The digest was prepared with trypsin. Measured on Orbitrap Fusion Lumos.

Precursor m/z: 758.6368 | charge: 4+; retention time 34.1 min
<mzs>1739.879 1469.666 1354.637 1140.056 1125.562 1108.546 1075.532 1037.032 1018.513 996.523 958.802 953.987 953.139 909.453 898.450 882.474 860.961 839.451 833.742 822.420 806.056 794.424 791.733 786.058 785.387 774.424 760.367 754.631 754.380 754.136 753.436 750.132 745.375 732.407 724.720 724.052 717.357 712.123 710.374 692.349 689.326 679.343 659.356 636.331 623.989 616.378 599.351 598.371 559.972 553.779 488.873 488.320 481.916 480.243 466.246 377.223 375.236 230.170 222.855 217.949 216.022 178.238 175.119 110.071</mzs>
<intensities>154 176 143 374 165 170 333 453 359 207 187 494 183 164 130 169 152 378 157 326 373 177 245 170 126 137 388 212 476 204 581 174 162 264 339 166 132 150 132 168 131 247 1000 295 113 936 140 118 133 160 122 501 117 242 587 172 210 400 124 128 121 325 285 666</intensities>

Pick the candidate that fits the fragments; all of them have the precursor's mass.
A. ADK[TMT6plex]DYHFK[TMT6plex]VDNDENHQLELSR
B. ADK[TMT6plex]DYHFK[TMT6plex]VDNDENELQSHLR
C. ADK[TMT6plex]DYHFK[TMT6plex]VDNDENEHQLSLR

C, peptide ADK[TMT6plex]DYHFK[TMT6plex]VDNDENEHQLSLR.

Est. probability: 99%
Peak annotations: 175.12 -> y1; 375.24 -> y3; 488.32 -> y4; 616.38 -> y5; 753.44 -> y6; 377.22 -> y6^2; 882.47 -> y7; 996.52 -> y8; 1125.56 -> y9; 1354.64 -> y11; 1469.67 -> y12; 1037.03 -> y15^2; 791.73 -> y17^3; 712.12 -> y19^4; 659.36 -> b4; 822.42 -> b5; 480.24 -> b6^2; 553.78 -> b7^2; 732.41 -> b8^2; 839.45 -> b10^2; 559.97 -> b10^3; 953.99 -> b12^2; 636.33 -> b12^3; 1018.51 -> b13^2; 679.34 -> b13^3; 1075.53 -> b14^2; 717.36 -> b14^3; 1140.06 -> b15^2; 760.37 -> b15^3; 806.06 -> b16^3; 953.14 -> b20^3; 598.37 -> y5-18; 599.35 -> y5-17; 1108.55 -> y9-17; 794.42 -> a5; 754.14 -> parent-18^4; 754.38 -> parent-17^4; 110.07 -> immonium H; 230.17 -> cleaved tag; 754.63 -> parent-17^4+i